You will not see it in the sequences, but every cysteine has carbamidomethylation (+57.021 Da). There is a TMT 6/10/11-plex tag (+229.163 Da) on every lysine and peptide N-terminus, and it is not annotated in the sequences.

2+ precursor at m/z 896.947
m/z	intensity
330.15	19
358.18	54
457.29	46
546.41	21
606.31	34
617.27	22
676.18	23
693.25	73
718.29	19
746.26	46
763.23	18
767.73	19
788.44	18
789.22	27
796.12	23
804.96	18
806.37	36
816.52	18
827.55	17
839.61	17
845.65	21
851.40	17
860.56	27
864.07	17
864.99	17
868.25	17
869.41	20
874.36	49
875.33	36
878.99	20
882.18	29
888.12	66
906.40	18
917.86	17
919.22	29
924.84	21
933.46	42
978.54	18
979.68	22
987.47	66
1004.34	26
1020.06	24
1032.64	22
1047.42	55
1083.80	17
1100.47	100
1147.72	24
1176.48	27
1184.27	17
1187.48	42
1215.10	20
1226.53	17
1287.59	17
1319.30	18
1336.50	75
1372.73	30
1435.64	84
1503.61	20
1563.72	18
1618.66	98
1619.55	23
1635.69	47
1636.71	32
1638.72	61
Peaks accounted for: a1 = 330.15; b1 = 358.18; b2 = 457.29; y5 = 606.31; b3 = 617.27; y6-NH3 = 676.18; y6 = 693.25; a4 or y12^2+ = 718.29; b4 = 746.26; y7 = 806.37; b5 = 874.36; precursor-H2O^2+ = 888.12; b6 = 987.47; y9 = 1047.42; b7 = 1100.47; y10 = 1176.48; b8 = 1187.48; b9-H2O = 1226.53; y11 = 1336.50; b10 = 1372.73; y12 = 1435.64; b11 = 1503.61; b12 = 1618.66; b12 M+1 = 1619.55
Putative peptide: QVCEQLISGQMN(deam)R (95%)
Intensity explained: 55% | Backbone bonds with an ion: 11 of 12 | Protein match: Collagen alpha-1(XII) chain (COL12A1, Q99715) | Species: Homo sapiens | Neutral mass: 1791.879 Da | Order taken from the database: G9-Q10

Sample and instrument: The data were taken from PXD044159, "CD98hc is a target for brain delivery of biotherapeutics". Organism: Homo sapiens. Proteins were cut into peptides with trypsin. Measured on Orbitrap Fusion (CID). MS2 resolution: low (0.5 m/z tolerance).